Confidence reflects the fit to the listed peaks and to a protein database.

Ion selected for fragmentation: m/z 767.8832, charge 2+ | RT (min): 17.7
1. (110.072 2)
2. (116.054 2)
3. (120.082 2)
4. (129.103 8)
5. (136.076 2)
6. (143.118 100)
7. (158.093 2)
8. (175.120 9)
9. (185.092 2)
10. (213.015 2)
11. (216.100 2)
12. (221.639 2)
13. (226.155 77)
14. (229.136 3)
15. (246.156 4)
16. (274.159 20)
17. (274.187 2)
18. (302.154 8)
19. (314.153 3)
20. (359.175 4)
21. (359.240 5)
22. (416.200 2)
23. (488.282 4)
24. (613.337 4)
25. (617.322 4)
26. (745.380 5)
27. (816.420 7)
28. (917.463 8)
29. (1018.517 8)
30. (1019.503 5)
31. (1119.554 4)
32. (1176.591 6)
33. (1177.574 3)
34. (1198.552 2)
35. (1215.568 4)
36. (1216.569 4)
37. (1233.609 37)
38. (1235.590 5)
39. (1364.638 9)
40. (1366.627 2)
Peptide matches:
1. (+57.02)-LMGGTTTAQEEIAR	moderate, 80%
Fragment assignments:
a1	143.118
y1-NH3	158.093
y1	175.120
int. GGT	216.100
y2	246.156
a2	274.159
b2	302.154
b3	359.175
y3	359.240
b4	416.200
y4	488.282
y5	617.322
y6	745.380
y7	816.420
y8	917.463
y9	1018.517
y10	1119.554
y11	1176.591
y12-NH3	1216.569
y12	1233.609
y13	1364.638

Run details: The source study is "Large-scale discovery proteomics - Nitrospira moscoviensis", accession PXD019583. The sample was taken from Nitrospira moscoviensis. Sample conditions: strain: M-1; genome: NZ_CP011801.1; material: cells; medium: NOB mineral salts medium with nitrite; setting: membrane bioreactor, steady state; extract: membrane protein fraction (DDM solubilised). The proteins had been digested by trypsin. The peptides were measured on Q Exactive.